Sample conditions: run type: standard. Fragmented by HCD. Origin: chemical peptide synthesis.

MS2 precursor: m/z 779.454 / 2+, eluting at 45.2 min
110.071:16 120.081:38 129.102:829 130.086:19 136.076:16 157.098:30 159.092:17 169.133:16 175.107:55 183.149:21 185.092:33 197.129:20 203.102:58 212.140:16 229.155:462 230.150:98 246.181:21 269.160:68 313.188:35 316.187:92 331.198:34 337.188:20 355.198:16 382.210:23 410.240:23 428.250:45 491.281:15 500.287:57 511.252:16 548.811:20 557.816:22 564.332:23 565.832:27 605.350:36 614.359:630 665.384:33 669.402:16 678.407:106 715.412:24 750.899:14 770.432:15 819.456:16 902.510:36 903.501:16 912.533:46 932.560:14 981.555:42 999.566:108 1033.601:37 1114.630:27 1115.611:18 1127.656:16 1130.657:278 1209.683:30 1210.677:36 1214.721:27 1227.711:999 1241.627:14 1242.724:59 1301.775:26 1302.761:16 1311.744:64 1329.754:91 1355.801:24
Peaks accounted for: 229.16 y2 +PI, 316.19 y3 +S, 410.24 y7^2, 932.56 y8 +L, 1033.60 y9 +T, 1130.66 y10 +P, 565.83 y10^2, 1227.71 y11 +P, 614.36 y11^2, 1355.80 y12 +K, 678.41 y12^2, 203.10 b2 +TT, 331.20 b3 +K, 428.25 b4 +P, 1242.72 b11, 1329.75 b12 +S, 665.38 b12^2, 1210.68 y11-17, 605.35 y11-18^2, 669.40 y12-18^2, 185.09 b2-18, 313.19 b3-18, 1311.74 b12-18, 175.11 a2, 1214.72 a11, 212.14 internal TK-18, 230.15 internal TK, 120.08 imm. F
Best hit: TTKPPTLRSFLSPI
Chance of being right: 99%
Molecular formula: C72H120N18O20
Matched intensity: 66%
Bonds covered: 8 of 13
Measured neutral mass: 1556.893 Da